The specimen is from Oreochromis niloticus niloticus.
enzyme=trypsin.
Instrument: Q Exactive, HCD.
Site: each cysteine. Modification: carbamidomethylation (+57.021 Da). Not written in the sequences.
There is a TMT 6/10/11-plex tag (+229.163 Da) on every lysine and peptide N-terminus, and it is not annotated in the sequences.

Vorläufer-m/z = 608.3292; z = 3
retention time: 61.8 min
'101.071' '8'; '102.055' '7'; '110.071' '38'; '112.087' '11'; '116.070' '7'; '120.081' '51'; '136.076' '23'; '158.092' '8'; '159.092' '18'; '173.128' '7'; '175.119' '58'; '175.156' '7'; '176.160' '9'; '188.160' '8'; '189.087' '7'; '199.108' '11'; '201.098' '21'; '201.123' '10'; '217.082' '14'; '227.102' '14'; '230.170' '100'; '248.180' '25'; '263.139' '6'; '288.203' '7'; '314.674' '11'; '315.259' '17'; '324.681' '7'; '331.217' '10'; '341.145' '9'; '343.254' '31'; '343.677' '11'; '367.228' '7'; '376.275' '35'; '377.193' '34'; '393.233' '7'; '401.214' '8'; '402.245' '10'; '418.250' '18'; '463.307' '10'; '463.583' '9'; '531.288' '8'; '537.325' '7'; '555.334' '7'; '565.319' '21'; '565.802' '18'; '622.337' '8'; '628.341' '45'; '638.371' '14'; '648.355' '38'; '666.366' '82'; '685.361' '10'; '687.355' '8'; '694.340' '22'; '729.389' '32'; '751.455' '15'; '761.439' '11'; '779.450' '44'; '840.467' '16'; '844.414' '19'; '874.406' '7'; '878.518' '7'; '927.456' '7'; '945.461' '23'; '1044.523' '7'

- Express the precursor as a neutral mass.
  1821.966 Da, which is the difference m/z − 1.00728 multiplied by 3.

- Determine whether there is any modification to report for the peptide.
  No, none to report.

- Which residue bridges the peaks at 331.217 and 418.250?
  The difference is 87.033, which corresponds to serine (S), residue mass 87.032.

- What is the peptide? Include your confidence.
  TSFTIVTDTPENLR
Confidence: confident, 99%

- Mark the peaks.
  102.055 -> imm E, 112.087 -> imm R-NH3, 120.081 -> imm F, 158.092 -> y1-NH3, 173.128 -> int VT-CO, 175.119 -> y1, 189.087 -> int TD-CO, 199.108 -> int TP, 201.123 -> int VT, 217.082 -> int TD, 227.102 -> int PE, 230.170 -> whole tag, 288.203 -> y2, 314.674 -> y5^2+, 331.217 -> b1, 341.145 -> int PEN, 402.245 -> y3, 418.250 -> b2, 531.288 -> y4, 537.325 -> a3, 565.319 -> b3, 628.341 -> y5, 638.371 -> a4, 648.355 -> b4-H2O, 666.366 -> b4, 729.389 -> y6, 751.455 -> a5, 761.439 -> b5-H2O, 779.450 -> b5, 844.414 -> y7, 878.518 -> b6, 927.456 -> y8-H2O, 945.461 -> y8, 1044.523 -> y9

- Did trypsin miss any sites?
  None were missed.